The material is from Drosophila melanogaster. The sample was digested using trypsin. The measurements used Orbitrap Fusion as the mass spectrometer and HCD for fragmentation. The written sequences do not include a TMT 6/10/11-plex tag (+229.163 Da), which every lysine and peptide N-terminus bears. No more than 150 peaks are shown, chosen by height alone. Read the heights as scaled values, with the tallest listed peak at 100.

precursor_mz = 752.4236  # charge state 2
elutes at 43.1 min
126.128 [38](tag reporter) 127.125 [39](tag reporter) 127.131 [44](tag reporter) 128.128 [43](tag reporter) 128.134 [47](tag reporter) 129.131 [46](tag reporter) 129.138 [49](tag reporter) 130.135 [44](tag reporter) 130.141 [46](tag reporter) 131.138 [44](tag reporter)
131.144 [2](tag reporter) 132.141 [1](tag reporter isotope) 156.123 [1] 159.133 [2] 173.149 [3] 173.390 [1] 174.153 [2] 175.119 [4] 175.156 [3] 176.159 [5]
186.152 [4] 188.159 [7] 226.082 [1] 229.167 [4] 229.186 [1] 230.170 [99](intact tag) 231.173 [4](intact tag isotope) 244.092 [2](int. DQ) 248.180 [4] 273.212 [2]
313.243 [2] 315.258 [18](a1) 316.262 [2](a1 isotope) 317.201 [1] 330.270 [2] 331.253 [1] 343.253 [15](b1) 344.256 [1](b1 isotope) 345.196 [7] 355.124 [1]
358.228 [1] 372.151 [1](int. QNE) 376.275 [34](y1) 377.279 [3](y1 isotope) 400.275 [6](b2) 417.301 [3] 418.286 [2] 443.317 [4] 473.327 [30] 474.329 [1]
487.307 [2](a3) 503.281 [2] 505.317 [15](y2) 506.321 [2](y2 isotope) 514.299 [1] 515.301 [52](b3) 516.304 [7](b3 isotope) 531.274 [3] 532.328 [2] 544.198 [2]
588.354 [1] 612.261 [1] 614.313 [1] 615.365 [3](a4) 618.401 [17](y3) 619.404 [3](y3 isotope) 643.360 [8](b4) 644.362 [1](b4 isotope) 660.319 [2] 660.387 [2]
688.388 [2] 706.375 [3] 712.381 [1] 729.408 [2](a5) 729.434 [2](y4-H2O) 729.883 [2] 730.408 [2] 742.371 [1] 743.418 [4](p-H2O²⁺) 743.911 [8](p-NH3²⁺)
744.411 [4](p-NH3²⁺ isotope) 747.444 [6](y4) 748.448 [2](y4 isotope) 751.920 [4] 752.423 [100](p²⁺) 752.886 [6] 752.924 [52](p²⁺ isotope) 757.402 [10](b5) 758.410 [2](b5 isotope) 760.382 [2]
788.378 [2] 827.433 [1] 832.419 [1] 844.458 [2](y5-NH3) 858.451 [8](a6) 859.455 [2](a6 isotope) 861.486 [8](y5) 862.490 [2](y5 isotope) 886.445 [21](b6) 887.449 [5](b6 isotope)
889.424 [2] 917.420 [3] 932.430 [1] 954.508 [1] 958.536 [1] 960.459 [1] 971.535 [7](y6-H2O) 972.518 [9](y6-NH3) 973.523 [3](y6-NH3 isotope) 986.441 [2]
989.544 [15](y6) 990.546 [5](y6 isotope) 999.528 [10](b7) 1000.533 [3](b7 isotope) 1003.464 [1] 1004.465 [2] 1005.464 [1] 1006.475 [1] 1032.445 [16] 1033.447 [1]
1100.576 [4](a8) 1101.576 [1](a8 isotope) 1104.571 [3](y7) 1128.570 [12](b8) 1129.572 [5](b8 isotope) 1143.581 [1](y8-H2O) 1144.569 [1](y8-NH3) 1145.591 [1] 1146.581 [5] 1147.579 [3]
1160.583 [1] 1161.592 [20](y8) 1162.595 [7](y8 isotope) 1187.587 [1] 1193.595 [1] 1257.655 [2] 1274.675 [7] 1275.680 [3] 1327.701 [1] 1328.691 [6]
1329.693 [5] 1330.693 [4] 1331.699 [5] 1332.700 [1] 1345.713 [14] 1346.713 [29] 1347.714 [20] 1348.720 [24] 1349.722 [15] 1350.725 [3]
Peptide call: IGDQNELEK
Est. probability: 99%
Modifications: only the fixed ones | Theoretical neutral mass: 1502.8346 Da | Matched intensity: 77% | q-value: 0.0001 | Organism: Drosophila melanogaster